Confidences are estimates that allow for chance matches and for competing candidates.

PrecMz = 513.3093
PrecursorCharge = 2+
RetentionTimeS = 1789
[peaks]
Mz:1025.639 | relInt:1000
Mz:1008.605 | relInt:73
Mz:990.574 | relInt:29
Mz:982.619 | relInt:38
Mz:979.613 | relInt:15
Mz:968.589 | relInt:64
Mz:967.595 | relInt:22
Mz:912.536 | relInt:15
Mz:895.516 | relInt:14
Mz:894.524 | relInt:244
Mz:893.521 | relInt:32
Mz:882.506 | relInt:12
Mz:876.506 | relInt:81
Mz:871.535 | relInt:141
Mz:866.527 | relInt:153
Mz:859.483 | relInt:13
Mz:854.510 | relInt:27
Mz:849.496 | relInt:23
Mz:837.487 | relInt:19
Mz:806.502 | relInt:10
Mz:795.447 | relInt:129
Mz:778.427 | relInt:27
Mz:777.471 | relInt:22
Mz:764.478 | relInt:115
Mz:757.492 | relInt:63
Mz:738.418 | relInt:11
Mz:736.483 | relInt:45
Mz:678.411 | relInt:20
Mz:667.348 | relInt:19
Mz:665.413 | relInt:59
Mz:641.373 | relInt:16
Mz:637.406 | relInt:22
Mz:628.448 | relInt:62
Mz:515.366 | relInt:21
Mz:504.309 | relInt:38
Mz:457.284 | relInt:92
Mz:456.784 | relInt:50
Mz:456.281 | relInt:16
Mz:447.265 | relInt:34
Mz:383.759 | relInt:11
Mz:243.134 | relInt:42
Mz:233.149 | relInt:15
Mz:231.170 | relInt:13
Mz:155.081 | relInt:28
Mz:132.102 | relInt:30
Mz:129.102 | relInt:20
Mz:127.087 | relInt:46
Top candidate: GPNELRKVL [near certain, 99%]
Modifications: none; Calculated mass: 1024.6029 Da; Error: +1.1 ppm; Bond coverage: 8 of 8; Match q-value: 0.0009; Protein: FAST kinase domain-containing protein 4 (TBRG4, Q969Z0); Neutral mass: 1024.604 Da; Residues the ladder does not order: none
What each peak is: a2 = 127.087; y1 = 132.102; b2 = 155.081; y2 = 231.170; y4 = 515.366; y5 = 628.448; b6 = 667.348; y6 = 757.492; b7-NH3 = 778.427; b7 = 795.447; y7-NH3 = 854.510; y7 = 871.535; b8-H2O = 876.506; y8 = 968.589

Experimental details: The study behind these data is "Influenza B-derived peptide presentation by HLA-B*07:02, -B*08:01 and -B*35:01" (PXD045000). The material is from Homo sapiens. Sample conditions: strain: C1R.B*07:02; material: B-lymphoblastoid cells; genotype: transfected with HLA-B*07:02; treatment: uninfected; extract: HLA class I peptides immunopurified with W6/32 antibody; fraction: pool 6. Undigested sample; no protease applied. Run on Q Exactive.